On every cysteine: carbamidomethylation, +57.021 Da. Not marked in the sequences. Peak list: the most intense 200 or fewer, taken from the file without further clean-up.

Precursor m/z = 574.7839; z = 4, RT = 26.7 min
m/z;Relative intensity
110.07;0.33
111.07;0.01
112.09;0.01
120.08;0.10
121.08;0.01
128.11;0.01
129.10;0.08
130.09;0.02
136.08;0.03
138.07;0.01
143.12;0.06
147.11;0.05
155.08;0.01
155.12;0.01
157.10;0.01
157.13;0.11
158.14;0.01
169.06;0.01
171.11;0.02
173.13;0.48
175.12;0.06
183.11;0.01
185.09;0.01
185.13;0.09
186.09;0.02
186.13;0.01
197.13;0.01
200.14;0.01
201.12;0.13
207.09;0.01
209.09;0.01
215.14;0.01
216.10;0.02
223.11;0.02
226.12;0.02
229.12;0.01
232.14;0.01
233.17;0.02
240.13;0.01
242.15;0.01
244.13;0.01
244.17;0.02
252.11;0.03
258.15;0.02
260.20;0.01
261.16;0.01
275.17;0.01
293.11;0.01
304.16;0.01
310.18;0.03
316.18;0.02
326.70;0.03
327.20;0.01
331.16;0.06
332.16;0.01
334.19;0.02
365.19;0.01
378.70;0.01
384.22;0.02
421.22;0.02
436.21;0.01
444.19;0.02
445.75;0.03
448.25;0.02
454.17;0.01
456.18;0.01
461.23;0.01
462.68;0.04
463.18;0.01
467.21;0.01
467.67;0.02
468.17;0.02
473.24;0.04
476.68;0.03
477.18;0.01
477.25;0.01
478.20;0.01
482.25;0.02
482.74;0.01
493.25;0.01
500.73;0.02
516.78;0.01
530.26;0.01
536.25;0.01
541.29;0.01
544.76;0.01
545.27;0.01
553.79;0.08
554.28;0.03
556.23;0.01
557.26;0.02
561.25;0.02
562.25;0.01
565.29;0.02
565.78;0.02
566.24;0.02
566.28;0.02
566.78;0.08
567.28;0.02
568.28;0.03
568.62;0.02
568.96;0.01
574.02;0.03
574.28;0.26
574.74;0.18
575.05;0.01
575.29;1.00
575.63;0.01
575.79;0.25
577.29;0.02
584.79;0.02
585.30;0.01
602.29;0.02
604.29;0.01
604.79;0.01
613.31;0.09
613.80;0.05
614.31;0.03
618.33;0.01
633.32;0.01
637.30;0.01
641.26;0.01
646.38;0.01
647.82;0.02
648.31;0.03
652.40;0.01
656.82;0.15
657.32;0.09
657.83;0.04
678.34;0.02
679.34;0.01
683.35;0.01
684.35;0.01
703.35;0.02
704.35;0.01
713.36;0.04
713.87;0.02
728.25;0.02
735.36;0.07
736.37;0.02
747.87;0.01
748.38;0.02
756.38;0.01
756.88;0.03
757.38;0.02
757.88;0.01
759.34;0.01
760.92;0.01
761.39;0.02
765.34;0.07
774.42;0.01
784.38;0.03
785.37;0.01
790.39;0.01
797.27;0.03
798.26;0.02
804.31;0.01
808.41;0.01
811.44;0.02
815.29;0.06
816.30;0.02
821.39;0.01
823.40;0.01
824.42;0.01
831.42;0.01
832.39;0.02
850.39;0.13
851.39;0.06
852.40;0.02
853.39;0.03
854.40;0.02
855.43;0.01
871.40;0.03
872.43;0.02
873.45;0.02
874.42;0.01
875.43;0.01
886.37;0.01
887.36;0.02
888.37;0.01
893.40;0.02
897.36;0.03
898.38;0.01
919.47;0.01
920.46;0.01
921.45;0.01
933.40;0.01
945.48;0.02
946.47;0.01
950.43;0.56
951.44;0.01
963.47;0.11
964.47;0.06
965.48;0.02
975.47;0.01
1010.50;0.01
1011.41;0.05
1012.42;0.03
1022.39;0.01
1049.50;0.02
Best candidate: NLHQSGFSLSGSQADDHIARR
Confidence: 0.99
Runners-up: none
Mods: none
Mass error: -1.7 ppm
Intensity explained: 20%
Bond coverage: 13 of 20
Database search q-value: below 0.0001
Precursor neutral mass: 2295.106 Da
Order not shown by the fragments: N1-H3, S5-G6, A14-D15, H17-R20
Peaks accounted for:
110.07: imm H
111.07: imm H isotope
112.09: imm R-NH3
120.08: imm F
121.08: imm F isotope
175.12: y1
200.14: a2
240.13: int LSG-H2O
258.15: int LSG
326.70: y5++
327.20: y5++ isotope
365.19: b3
384.22: y6++
436.21: b8++
477.25: y8++
493.25: b4
541.29: y9++
584.79: y10++
585.30: y10++ isotope
604.29: y11-H2O++
604.79: y11-H2O++ isotope
613.31: y11++
613.80: y11++ isotope
614.31: y11++ 2nd isotope
637.30: b6
647.82: y12-H2O++
648.31: y12-NH3++
652.40: y5
656.82: y12++
657.32: y12++ isotope
657.83: y12++ 2nd isotope
713.36: y13++
747.87: y14-H2O++
748.38: y14-NH3++
756.88: y14++
757.38: y14++ isotope
757.88: y14++ 2nd isotope
765.34: b15++
784.38: b7
853.39: b8-H2O
871.40: b8
Further peaks fit a co-eluting peptide: AIIDGTESVSR (2+), giving b2 185.13, y4 448.25, y6 678.34, y7 735.36, y8 850.39, y9 963.47

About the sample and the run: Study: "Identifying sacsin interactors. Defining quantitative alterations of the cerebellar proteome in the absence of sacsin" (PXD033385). Organisms in this study: Homo sapiens and Mus musculus. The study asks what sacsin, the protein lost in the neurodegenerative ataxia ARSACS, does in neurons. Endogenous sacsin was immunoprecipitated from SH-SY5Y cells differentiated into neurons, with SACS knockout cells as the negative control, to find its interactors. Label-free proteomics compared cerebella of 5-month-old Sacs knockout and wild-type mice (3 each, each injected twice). The sample: strain: C57BL/6; material: cerebellum; genotype: wild type; extract: whole tissue lysate (8 M urea); method: Orbitrap Exploris 480. Enzymatic digestion was performed using trypsin. Fragmentation = HCD.